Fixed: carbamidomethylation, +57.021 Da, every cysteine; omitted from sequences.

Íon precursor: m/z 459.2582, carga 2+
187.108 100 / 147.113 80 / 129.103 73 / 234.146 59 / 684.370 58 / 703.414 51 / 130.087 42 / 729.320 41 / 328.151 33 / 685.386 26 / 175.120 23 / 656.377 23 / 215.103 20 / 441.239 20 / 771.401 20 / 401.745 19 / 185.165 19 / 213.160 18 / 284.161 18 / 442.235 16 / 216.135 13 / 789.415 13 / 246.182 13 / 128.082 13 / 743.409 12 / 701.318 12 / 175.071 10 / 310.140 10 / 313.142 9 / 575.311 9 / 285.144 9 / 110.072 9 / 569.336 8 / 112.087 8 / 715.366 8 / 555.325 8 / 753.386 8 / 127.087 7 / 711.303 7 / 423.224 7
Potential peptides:
1) DVARIESK, probability 99%
PTMs: none
Calculated monoisotopic mass: 916.4978 Da
Precursor mass error: +4.4 ppm
Share of listed intensity explained: 62%
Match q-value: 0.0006
Species: Homo sapiens
Neutral mass: 916.502 Da
Fragment matches: 187.108 is a2 | 147.113 is y1 | 129.103 is y1-H2O | 234.146 is y2 | 684.370 is b6 | 703.414 is y6 | 130.087 is y1-NH3 | 656.377 is a6 | 215.103 is b2 | 771.401 is b7 | 401.745 is y7 2+ | 216.135 is y2-H2O | 743.409 is a7 | 112.087 is Imm-R-NH3 | 555.325 is b5 | 753.386 is b7-H2O

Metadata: This one is from Homo sapiens. Digested with trypsin. Mass spectrometer Q Exactive, fragmentation HCD.